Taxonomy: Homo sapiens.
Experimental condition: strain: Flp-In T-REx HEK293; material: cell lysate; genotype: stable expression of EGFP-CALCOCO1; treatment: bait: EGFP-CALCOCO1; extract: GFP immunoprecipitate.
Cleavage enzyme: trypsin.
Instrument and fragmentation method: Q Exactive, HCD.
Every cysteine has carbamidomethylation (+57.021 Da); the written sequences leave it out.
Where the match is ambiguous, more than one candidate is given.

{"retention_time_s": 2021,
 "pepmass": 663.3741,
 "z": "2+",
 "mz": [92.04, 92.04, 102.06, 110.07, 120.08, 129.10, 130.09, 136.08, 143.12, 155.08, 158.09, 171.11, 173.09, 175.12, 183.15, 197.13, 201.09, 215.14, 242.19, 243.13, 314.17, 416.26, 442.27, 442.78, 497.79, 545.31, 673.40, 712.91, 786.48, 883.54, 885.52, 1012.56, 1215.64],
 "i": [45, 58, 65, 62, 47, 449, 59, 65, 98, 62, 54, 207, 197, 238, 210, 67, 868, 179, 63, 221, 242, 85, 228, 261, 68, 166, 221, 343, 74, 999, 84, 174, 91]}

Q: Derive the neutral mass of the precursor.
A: Applying (m/z − 1.00728) × 2 yields 1324.734 Da.

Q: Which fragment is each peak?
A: y1 +R (175.12), y3 +QL (416.26), y4 +E (545.31), y5 +K (673.40), y6 +L (786.48), y7 +P (883.54), y7++ (442.27), b2 +AE (201.09), b3 +L (314.17), y1-NH3 (158.09), y8-H2O++ (497.79), a2 (173.09), int(EL-CO) (215.14), int(LK) (242.19), int(EL) (243.13), imm. E (102.06)

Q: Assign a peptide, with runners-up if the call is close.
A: AELEPLKEQLR - high

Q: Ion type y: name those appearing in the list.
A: y1, y3, y4, y5, y6 and y7.